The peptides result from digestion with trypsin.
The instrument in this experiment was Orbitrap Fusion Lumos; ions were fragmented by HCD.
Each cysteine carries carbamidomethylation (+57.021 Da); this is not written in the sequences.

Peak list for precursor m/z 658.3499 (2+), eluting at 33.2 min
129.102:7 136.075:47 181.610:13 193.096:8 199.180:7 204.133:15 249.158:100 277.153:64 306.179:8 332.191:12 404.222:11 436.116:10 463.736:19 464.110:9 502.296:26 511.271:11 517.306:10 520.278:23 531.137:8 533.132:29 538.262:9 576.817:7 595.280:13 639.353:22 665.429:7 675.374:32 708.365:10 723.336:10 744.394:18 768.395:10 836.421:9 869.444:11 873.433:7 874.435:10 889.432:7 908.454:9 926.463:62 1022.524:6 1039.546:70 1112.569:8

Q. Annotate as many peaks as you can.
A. y2+ = 204.133; y3+ = 332.191; y5+ = 502.296; y6+ = 639.353; y7+ = 768.395; y8+ = 869.444; y9+ = 926.463; y9++ = 463.736; y10+ = 1039.546; y10++ = 520.278; y11++ = 576.817; b2+ = 277.153; b10+ = 1112.569; y1-H2O+ = 129.102; y9-H2O+ = 908.454; y10-NH3+ = 1022.524; y10-H2O++ = 511.271; a2+ = 249.158; imm. Y = 136.075

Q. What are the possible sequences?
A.
  YLLGTEHGIQGK (prob. 0.99)

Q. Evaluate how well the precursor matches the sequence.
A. The m/z should be 658.3539 in theory, so the error is -6.0 ppm.

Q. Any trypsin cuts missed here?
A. No.